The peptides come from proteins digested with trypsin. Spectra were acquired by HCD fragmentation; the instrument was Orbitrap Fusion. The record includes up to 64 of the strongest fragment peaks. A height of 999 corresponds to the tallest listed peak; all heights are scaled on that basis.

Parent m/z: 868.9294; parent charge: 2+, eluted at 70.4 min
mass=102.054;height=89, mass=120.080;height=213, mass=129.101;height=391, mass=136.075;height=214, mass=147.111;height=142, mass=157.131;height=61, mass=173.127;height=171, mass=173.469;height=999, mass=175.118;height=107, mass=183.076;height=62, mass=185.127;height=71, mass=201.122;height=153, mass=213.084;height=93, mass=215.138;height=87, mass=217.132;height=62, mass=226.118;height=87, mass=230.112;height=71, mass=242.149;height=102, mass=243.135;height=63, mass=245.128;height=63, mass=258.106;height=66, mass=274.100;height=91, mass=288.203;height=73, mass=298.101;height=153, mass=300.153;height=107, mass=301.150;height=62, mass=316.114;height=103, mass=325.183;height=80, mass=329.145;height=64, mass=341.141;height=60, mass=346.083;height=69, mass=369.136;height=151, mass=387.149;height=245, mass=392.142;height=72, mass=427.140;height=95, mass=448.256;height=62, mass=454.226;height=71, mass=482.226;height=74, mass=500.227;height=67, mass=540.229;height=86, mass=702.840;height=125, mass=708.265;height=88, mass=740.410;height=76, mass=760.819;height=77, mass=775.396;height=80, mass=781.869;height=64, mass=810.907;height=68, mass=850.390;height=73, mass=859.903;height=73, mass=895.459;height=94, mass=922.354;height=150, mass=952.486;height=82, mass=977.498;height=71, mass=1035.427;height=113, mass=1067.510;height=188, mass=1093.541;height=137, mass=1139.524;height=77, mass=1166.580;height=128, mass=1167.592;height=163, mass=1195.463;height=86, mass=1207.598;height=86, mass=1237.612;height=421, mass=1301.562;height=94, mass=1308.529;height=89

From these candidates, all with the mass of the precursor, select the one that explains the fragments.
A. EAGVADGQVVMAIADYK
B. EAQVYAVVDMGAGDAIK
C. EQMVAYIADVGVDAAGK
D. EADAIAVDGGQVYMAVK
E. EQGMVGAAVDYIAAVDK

Candidate D.

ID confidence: 99%
Fragment ions: 147.111 [y1+]; 448.256 [y4+]; 895.459 [y8+]; 952.486 [y9+]; 1067.510 [y10+]; 1166.580 [y11+]; 1237.612 [y12+]; 316.114 [b3+]; 387.149 [b4+]; 500.227 [b5+]; 129.101 [y1-H2O+]; 183.076 [b2-H2O+]; 298.101 [b3-H2O+]; 369.136 [b4-H2O+]; 482.226 [b5-H2O+]; 102.054 [a1+]; 258.106 [int ADA]; 300.153 [int DAI]; 329.145 [int VDGG]; 136.075 [immonium Y]; 1167.592 [y11+ M+1]